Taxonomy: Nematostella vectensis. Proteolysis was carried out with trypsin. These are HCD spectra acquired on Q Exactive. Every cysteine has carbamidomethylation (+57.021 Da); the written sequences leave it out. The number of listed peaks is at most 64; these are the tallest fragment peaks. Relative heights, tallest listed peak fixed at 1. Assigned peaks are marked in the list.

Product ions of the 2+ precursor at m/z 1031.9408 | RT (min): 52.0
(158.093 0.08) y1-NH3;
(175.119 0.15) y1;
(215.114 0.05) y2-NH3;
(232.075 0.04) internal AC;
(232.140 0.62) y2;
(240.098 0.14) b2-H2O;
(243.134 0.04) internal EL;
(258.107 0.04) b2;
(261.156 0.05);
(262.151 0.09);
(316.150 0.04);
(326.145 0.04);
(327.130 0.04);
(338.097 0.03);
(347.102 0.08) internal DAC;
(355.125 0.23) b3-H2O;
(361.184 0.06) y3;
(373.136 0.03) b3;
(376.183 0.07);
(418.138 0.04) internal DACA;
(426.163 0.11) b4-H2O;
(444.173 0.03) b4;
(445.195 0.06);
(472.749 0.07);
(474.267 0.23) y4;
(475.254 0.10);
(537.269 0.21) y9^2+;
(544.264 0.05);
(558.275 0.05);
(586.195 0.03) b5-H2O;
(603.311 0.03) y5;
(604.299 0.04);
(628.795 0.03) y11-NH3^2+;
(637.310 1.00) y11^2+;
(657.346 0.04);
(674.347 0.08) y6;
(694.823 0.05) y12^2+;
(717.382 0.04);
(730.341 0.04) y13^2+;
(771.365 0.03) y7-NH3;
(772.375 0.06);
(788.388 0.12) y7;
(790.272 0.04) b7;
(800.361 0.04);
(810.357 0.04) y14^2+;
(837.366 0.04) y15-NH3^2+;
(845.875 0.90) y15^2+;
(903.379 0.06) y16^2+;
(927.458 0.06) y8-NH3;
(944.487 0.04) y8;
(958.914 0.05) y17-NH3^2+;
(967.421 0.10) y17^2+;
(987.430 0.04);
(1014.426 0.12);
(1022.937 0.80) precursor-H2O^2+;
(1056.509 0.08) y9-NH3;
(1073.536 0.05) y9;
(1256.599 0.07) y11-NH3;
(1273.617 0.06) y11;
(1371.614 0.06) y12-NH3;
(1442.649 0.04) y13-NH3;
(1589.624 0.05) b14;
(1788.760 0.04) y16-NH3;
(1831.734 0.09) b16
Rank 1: EQDACADAEERNAELEGR
Est. probability: 99%
Modified residues: only the fixed ones; Matched intensity: 85%; Cleavages seen: 16 of 17; Protein's organism: Nematostella vectensis; Observed mass: 2061.867 Da; Order taken from the database: A8-E9